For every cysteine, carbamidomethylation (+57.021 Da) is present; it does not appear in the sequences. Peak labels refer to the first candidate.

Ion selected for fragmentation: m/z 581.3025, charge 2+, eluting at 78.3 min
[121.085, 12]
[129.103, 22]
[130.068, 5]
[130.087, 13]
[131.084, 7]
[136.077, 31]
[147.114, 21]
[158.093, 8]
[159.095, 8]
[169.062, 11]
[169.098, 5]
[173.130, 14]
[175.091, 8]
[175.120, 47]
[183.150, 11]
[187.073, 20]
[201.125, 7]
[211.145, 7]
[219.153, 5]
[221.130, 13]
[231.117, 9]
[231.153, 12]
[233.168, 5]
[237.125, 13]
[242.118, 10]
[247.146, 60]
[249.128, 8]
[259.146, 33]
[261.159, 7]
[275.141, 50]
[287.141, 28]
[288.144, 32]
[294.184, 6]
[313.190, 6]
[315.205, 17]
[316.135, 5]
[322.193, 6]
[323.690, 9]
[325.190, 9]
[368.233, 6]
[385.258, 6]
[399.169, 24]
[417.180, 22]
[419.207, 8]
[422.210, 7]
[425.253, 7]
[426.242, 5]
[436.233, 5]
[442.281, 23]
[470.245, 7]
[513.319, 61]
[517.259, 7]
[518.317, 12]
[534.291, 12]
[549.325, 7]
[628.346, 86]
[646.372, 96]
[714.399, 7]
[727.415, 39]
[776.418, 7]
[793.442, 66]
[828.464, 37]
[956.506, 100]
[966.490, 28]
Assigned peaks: {"175.120": "y(1) +R", "385.258": "y(3) +PL", "442.281": "y(4) +G", "513.319": "y(5) +A", "628.346": "y(6) +D", "727.415": "y(7) +V", "828.464": "y(8) +T", "187.073": "b(2) +EG", "158.093": "y(1)-NH3", "368.233": "y(3)-NH3", "425.253": "y(4)-NH3", "169.062": "b(2)-H2O", "316.135": "b(3)-H2O", "417.180": "b(4)-H2O"}
Possible peptides: {"EGFTVDAGPLR": "99%"}
Modified residues: none
Measured neutral mass: 1160.590 Da
Residues whose order the peaks leave open: E1-G2, P9-L10

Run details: Biological source: Bombyx mori. Recorded for this sample: material: whole animal; time: egg, freshly laid (white); stage: egg. Digestion of the proteins employed trypsin. MS/MS on Orbitrap Exploris 480, fragmentation by HCD.